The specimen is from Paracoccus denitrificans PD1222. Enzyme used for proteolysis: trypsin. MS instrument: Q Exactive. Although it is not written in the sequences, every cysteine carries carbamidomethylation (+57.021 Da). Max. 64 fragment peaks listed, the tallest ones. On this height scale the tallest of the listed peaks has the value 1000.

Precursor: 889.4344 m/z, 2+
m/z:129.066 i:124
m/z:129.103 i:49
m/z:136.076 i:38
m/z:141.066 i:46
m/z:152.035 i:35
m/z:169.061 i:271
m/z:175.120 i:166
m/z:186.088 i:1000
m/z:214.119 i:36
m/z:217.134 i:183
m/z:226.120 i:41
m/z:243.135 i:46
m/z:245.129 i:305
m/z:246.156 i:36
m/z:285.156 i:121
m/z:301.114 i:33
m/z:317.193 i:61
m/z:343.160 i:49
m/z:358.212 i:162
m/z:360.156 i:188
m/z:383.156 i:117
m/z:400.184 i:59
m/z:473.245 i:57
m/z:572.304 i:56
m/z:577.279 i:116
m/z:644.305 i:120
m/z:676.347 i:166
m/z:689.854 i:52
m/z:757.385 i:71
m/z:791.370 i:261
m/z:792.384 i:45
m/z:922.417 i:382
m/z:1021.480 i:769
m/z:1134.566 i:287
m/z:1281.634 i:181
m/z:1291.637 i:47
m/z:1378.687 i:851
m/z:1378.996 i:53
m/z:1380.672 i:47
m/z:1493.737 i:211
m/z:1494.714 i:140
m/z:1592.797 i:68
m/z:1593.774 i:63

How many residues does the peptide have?
16 residues long.

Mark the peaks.
* 175.12 = y1
* 246.16 = y2
* 317.19 = y3
* 577.28 = y5
* 676.35 = y6
* 791.37 = y7
* 922.42 = y8
* 1021.48 = y9
* 1134.57 = y10
* 1281.63 = y11
* 1378.69 = y12
* 689.85 = y12++
* 1592.80 = y14
* 186.09 = b2
* 285.16 = b3
* 400.18 = b4
* 644.31 = b6
* 757.39 = b7
* 169.06 = b2-NH3
* 383.16 = b4-NH3
* 217.13 = internal PF-CO
* 245.13 = internal PF
* 343.16 = internal QVD
* 358.21 = internal PFI
* 360.16 = internal DPF

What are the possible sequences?
GQVDPFIVMDVMEAAR [high, 99%]

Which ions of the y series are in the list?
y1, y2, y3, y5, y6, y7, y8, y9, y10, y11, y12 and y14.

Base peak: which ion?
It is b2 at m/z 186.088: the first 2 residues (GQ), charge 1+.

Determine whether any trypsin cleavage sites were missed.
Missed cleavages: none.

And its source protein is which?
Aminotransferase (Pden_1818, A1B321), residues 7 to 22.